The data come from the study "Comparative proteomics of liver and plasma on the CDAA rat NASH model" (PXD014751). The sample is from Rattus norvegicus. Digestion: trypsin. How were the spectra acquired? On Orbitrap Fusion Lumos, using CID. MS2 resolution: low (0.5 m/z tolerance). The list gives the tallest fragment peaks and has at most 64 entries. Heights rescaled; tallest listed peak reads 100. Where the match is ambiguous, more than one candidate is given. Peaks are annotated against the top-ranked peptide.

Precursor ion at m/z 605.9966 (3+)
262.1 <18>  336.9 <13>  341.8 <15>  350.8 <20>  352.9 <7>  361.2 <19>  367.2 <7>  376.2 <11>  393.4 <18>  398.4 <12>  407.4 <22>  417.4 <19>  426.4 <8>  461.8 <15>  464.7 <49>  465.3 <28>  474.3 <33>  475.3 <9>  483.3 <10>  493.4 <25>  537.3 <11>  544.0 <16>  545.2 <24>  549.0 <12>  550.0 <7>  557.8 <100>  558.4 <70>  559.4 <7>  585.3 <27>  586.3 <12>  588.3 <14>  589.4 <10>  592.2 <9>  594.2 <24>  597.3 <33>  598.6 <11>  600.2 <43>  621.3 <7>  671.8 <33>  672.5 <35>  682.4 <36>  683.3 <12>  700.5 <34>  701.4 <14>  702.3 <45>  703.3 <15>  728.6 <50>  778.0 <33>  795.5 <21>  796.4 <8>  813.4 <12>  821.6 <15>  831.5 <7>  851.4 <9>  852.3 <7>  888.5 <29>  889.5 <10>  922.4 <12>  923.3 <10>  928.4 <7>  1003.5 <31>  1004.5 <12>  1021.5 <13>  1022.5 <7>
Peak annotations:
557.8 b8(2+)
728.6 b11(2+)
464.7 b6(2+)
702.3 y6
600.2 precursor-18(3+)
682.4 b4-18
700.5 b4
474.3 y4
778.0 b12(2+)
671.8 b10(2+)
1003.5 y9
888.5 y8
493.4 b7(2+) or y9-18(2+)
407.4 b5(2+) or y7-18(2+)
795.5 b5-18
350.8 b4(2+)
361.2 y3
262.1 y2
821.6 b13(2+)
703.3 y6 M+1
701.4 b4 M+1
1004.5 y9 M+1
549.0 b8-18(2+)
683.3 b4-18 M+1
813.4 b5
537.3 b3
889.5 y8 M+1
475.3 y4 M+1
796.4 b5-18 M+1
367.2 b1
831.5 y7
928.4 b6
Potential peptides:
#1 (+229.16)-HLGYLDGEVELVSR | confident, 99%
Elemental formula: C78[13C]4H131N20[15N]O25
Calculated monoisotopic mass: 1814.9730 Da
Precursor error: -2.7 ppm
Cleavages seen: 11 of 13
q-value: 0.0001
Protein's organism: Rattus norvegicus
Observed mass: 1814.968 Da
Cleavage: one end was not made by the enzyme